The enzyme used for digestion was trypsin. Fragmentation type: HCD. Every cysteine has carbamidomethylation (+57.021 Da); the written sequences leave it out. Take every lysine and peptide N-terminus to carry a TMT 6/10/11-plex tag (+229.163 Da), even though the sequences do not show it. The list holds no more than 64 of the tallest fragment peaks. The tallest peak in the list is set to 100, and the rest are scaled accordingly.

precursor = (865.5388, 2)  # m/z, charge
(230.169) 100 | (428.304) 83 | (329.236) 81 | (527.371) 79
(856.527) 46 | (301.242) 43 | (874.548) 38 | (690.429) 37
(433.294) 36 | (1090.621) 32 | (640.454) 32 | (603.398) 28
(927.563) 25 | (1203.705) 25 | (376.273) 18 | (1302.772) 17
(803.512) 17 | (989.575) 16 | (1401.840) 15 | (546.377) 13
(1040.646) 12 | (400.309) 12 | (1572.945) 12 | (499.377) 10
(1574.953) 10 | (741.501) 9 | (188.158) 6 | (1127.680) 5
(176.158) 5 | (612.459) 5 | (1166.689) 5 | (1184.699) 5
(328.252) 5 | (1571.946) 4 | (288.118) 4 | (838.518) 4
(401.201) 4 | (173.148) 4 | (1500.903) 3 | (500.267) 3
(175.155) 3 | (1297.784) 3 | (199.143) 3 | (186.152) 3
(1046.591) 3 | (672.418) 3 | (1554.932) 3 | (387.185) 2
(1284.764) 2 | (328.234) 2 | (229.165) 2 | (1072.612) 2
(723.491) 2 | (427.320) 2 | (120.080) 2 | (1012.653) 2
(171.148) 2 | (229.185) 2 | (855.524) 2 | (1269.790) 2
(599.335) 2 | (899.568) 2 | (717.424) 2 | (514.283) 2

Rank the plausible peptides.
1) VVVITDALSGLGK, very likely
2) VVVITDAISGLGK, long shot
These differ only by I and L, which have the same mass.

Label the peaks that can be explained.
m/z 230.169: cleaved tag
m/z 428.304: b2
m/z 329.236: b1
m/z 527.371: b3
m/z 856.527: b6
m/z 301.242: a1
m/z 874.548: y7
m/z 690.429: y5
m/z 433.294: y2
m/z 1090.621: y9
m/z 640.454: b4
m/z 603.398: y4
m/z 927.563: b7
m/z 1203.705: y10
m/z 376.273: y1
m/z 1302.772: y11
m/z 803.512: y6
m/z 989.575: y8
m/z 1401.840: y12
m/z 546.377: y3
m/z 1040.646: b8
m/z 400.309: a2
m/z 499.377: a3
m/z 741.501: b5
m/z 1127.680: b9
m/z 612.459: a4
m/z 1166.689: b10-18
m/z 1184.699: b10
m/z 288.118: int TDA
m/z 838.518: b6-18
m/z 401.201: int ITDA
m/z 1297.784: b11
m/z 199.143: int VV
m/z 672.418: y5-18
m/z 387.185: int DALS
m/z 1284.764: y11-18
m/z 1072.612: y9-18
m/z 723.491: b5-18
m/z 1012.653: a8
m/z 171.148: int VV-28
m/z 1269.790: a11
m/z 899.568: a7